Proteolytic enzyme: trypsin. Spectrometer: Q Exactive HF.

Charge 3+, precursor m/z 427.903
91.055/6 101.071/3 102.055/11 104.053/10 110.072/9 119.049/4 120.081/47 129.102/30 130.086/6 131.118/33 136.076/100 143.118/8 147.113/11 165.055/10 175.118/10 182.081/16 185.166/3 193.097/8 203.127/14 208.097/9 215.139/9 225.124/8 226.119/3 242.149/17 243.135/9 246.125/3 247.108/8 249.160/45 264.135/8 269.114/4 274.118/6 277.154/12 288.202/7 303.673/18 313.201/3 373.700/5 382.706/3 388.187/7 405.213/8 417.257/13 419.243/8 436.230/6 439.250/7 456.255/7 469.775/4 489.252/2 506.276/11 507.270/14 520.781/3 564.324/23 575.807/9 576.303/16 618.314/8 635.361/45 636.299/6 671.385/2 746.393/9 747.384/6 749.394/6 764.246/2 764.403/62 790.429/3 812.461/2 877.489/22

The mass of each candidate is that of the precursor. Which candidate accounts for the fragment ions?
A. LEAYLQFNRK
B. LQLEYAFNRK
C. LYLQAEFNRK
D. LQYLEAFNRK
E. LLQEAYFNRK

Answer: D, LQYLEAFNRK. Matched b and y ion counts: 4 for A, 6 for B, 6 for C, 11 for D and 3 for E.

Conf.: 0.99
Annotation: 147.113: y1 | 417.257: y3 | 564.324: y4 | 635.361: y5 | 764.403: y6 | 382.706: y6^2+ | 877.489: y7 | 439.250: y7^2+ | 520.781: y8^2+ | 242.149: b2 | 405.213: b3 | 129.102: y1-H2O | 130.086: y1-NH3 | 746.393: y6-H2O | 747.384: y6-NH3 | 373.700: y6-H2O^2+ | 575.807: y9-H2O^2+ | 225.124: b2-NH3 | 388.187: b3-NH3 | 215.139: internal LE-CO | 243.135: internal LE | 249.160: internal YL-CO | 277.154: internal YL | 101.071: immonium Q | 102.055: immonium E | 120.081: immonium F | 136.076: immonium Y